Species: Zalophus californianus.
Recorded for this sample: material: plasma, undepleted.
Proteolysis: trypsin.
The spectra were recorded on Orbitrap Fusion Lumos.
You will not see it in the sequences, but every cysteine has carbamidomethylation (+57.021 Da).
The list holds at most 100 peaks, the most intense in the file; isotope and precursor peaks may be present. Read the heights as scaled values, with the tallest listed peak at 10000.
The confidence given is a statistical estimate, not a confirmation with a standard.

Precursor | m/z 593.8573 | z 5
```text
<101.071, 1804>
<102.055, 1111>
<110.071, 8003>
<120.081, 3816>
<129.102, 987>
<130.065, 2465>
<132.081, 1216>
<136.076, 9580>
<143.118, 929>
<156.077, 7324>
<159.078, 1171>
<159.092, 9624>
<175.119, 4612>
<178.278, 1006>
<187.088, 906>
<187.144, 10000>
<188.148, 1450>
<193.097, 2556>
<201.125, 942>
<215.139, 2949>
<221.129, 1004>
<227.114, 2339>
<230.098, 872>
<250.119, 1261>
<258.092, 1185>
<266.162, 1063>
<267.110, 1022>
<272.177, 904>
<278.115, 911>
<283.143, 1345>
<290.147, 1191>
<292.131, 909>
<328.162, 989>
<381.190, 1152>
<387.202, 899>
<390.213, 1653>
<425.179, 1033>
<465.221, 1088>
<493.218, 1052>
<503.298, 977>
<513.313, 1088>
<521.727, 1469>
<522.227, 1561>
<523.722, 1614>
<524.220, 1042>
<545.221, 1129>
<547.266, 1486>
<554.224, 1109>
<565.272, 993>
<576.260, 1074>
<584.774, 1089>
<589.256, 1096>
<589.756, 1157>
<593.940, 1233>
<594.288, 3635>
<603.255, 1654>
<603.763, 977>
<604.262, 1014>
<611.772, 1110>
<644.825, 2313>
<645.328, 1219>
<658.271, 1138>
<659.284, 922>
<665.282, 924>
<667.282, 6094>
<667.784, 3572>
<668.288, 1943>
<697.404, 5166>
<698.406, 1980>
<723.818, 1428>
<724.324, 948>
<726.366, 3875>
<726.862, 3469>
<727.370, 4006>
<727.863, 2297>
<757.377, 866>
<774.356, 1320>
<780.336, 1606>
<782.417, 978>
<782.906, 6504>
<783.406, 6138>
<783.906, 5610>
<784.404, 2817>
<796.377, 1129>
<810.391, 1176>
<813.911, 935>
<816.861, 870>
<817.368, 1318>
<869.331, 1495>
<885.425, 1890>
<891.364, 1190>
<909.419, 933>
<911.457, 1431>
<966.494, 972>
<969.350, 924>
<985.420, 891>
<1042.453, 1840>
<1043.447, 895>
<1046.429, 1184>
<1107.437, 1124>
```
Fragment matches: 156.077 y1 +H, 227.114 y2 +A, 328.162 y3 +T, 465.221 y4 +H, 780.336 y7 +EAD, 1046.429 y9 +HE, 523.722 y9(2+), 723.818 y13(2+), 266.162 b2 +HK, 381.190 b3 +D, 565.272 b5 +PS, 283.143 b5(2+), 985.420 b8 +PCY, 493.218 b8(2+), 1042.453 b9 +G, 521.727 b9(2+), 603.255 b10(2+) +Y, 667.282 b11(2+) +Q, 816.861 b13(2+) +WL, 891.364 y8-18, 547.266 b5-18, 658.271 b11-18(2+), 387.202 internal WLS, 425.179 internal SAEH, 101.071 imm Q, 102.055 imm E, 110.071 imm H, 136.076 imm Y, 159.092 imm W, 522.227 b9(2+) isotope, 524.220 y9(2+) isotope, 667.784 b11(2+) isotope, 668.288 b11(2+) 2nd isotope, 724.324 y13(2+) isotope, 817.368 b13(2+) isotope
Call: HKDPSPCYGYQWLSAEHEEADHTAH
Certainty: secure
Modifications: only the fixed ones
Bond coverage: 15 of 24
Species: Zalophus californianus
Specificity: one end was not made by the enzyme
Residues the ladder does not order: H1-K2, P4-S5, P6-Y8, S14-E16, H17-E18, E19-D21